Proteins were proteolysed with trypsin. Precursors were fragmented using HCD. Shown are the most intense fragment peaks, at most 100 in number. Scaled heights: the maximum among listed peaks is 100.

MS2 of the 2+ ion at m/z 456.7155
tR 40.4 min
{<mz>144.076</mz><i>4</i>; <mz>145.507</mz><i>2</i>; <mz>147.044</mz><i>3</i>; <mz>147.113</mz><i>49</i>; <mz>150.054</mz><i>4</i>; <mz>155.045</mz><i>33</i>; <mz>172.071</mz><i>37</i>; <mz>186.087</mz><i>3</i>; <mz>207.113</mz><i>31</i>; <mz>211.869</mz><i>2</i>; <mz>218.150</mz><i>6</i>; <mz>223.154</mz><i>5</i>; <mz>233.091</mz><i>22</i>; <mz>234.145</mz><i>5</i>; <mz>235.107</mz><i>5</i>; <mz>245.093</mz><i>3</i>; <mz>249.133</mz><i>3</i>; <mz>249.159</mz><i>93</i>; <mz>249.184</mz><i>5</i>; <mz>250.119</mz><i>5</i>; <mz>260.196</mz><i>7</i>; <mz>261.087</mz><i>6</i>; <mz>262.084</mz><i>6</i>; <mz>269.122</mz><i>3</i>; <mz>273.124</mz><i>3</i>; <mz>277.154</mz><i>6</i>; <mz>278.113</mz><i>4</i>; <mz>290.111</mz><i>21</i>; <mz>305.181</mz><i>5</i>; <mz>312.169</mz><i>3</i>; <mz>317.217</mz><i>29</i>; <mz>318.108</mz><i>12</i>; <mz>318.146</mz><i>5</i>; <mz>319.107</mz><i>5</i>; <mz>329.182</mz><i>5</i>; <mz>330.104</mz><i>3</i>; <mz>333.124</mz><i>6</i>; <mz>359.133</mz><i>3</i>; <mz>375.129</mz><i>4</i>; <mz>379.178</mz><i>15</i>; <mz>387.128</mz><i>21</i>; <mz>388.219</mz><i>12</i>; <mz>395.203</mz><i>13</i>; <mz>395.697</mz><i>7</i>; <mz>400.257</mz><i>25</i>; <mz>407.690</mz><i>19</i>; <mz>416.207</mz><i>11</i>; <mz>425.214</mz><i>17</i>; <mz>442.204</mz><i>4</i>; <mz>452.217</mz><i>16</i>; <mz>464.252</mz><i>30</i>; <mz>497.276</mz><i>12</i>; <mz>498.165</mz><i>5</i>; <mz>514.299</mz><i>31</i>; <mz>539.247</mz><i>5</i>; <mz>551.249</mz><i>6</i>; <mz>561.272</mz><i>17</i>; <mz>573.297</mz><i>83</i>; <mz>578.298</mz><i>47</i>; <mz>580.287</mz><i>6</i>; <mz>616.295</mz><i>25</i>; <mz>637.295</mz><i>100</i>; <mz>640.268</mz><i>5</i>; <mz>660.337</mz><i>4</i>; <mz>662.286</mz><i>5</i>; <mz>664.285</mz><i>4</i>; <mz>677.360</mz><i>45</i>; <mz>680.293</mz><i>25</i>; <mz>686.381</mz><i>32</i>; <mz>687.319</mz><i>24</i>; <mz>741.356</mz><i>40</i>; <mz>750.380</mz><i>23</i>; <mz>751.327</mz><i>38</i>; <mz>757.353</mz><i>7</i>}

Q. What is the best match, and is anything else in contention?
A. GNYNM[+15.9949]GLK
P(correct): 0.99
Alternatives: none found

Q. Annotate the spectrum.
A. 144.076: a2, 147.113: y1, 155.045: b2-NH3, 172.071: b2, 260.196: y2, 317.217: y3, 318.108: b3-NH3, 318.146: int(M[+15.9949]GL), 319.107: int(NM[+15.9949]G), 400.257: y4-CH4SO, 464.252: y4, 514.299: y5-CH4SO, 561.272: y5-NH3, 578.298: y5, 677.360: y6-CH4SO, 741.356: y6
Probably mixed in: YLGQM[+15.9949]ASK/2 at m/z 457.23, with 234.145: y2, 277.154: b2, 305.181: y3, 452.217: y4, 637.295: y6, 750.380: y7